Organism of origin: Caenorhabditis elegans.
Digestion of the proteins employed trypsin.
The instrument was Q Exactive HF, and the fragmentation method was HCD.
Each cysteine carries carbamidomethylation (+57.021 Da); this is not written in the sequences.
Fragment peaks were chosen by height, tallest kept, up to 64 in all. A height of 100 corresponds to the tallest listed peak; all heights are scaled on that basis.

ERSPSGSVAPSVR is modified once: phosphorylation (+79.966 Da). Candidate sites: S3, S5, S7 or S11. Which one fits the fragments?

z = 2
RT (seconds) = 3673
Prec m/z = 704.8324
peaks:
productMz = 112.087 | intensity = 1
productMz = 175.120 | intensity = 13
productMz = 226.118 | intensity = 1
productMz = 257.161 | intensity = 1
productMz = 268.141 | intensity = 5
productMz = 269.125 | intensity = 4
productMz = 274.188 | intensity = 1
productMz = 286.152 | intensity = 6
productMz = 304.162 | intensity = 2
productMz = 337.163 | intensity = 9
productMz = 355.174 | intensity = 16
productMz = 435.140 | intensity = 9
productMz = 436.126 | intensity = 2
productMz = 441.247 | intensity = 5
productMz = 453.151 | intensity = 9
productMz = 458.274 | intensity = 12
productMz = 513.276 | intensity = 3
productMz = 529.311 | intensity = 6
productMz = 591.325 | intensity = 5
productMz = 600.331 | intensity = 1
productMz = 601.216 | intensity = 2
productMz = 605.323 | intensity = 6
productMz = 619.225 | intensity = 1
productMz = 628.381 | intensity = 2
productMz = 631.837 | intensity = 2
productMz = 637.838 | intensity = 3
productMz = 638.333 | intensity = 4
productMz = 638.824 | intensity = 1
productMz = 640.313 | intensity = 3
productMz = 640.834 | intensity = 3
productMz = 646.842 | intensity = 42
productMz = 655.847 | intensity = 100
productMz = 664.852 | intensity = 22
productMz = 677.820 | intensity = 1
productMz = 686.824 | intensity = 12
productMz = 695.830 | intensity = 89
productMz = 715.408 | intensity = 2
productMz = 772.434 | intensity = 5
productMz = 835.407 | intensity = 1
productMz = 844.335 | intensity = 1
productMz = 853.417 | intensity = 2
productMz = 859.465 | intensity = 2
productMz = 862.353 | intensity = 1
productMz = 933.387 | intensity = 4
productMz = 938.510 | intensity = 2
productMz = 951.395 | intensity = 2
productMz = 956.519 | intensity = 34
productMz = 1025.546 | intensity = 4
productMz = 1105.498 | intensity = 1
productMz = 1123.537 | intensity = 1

Checked against b3 at 453.151, y9 at 859.465 and y10 at 956.519: S3 fits, no fit for S5. b3 at 453.151, y8 at 772.434 and y10 at 956.519: consistent with S3, not with S7. There is a fit between b3 at 453.151, y4 at 458.274 and y10 at 956.519 and S3, and none between b3 at 453.151, y4 at 458.274 and y10 at 956.519 and S11. S3 bears the modification, and the peptide is ERS[Phospho]PSGSVAPSVR.

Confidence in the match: 0.99
Peak assignments:
| m/z | ion |
|---|---|
| 112.09 | imm R-NH3 |
| 175.12 | y1 |
| 257.16 | y2-NH3 |
| 268.14 | b2-H2O |
| 269.13 | b2-NH3 |
| 274.19 | y2 |
| 286.15 | b2 |
| 355.17 | b3-H3PO4 |
| 435.14 | b3-H2O |
| 436.13 | b3-NH3 |
| 441.25 | y4-NH3 |
| 453.15 | b3 |
| 458.27 | y4 |
| 513.28 | y11-H3PO4++ |
| 529.31 | y5 |
| 591.33 | y12-H3PO4++ |
| 619.23 | b5-H2O |
| 628.38 | y6 |
| 640.31 | y12++ |
| 655.85 | parent-H3PO4++ |
| 695.83 | parent-H2O++ |
| 715.41 | y7 |
| 772.43 | y8 |
| 853.42 | b9-H3PO4 |
| 859.47 | y9 |
| 862.35 | b8-H2O |
| 933.39 | b9-H2O |
| 938.51 | y10-H2O |
| 951.40 | b9 |
| 956.52 | y10 |
| 1025.55 | y11-H3PO4 |
| 1105.50 | y11-H2O |